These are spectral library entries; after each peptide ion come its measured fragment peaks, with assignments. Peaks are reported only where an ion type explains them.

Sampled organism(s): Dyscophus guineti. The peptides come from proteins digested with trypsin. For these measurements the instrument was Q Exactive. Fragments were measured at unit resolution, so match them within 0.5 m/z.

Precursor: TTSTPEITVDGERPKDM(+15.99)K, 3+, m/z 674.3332
294.0 10 y2
391.3 10 b4
617.2 14 b6
815.8 34 y14^2
864.3 5 b16^2
866.8 13 y15^2
909.9 100 y16^2
960.9 17 y17^2
1102.6 5 b11
Reliability: very high

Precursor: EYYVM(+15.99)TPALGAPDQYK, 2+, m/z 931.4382
310.0 19 y2
537.2 19 b4-H2O
553.2 20 y4
555.2 19 b4
650.3 66 y5
684.2 32 b5-H2O
702.0 23 b5
721.3 16 y6
778.3 78 y7
785.7 17 y14^2
803.2 21 b6
891.3 30 y8
1059.4 100 y10
1060.4 67 y10+i
1066.3 36 b9-H2O
1123.5 18 b10-H2O
1160.5 58 y11
1212.5 44 b11
1307.5 48 y12
1309.6 15 b12
Reliability: very high